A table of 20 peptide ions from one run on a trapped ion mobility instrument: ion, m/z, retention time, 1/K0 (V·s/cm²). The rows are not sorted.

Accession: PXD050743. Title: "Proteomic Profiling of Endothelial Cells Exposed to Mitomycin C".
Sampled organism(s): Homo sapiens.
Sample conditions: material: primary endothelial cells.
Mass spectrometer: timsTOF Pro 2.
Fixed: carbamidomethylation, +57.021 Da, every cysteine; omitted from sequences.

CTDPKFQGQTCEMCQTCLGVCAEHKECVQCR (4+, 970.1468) RT 20.4 min; 1/K0 = 1.067
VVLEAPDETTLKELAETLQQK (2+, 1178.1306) RT 56.7 min; 1/K0 = 1.296
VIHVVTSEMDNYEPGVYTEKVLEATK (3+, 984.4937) RT 45.1 min; 1/K0 = 1.066
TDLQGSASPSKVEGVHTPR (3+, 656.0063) RT 13.8 min; 1/K0 = 0.954
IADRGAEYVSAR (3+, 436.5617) RT 10.4 min; 1/K0 = 0.772
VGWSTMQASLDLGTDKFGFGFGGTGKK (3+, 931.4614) RT 54.4 min; 1/K0 = 1.117
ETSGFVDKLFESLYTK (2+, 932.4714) RT 57.9 min; 1/K0 = 1.147
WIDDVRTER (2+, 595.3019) RT 15.5 min; 1/K0 = 0.907
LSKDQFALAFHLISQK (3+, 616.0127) RT 48.8 min; 1/K0 = 0.878
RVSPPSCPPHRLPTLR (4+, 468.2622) RT 17.7 min; 1/K0 = 0.816
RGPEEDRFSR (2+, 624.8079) RT 7.1 min; 1/K0 = 0.893
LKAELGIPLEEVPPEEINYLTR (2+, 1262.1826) RT 55.5 min; 1/K0 = 1.309
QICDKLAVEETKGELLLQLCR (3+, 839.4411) RT 44.7 min; 1/K0 = 1.035
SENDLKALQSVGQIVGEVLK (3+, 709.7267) RT 61.1 min; 1/K0 = 0.938
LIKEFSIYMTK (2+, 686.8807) RT 35.1 min; 1/K0 = 0.970
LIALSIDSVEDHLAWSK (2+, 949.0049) RT 54.0 min; 1/K0 = 1.172
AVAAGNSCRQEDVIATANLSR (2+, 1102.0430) RT 21.2 min; 1/K0 = 1.257
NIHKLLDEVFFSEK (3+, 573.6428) RT 47.7 min; 1/K0 = 0.798
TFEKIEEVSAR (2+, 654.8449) RT 17.0 min; 1/K0 = 0.951
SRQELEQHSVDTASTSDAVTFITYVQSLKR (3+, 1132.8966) RT 50.0 min; 1/K0 = 1.259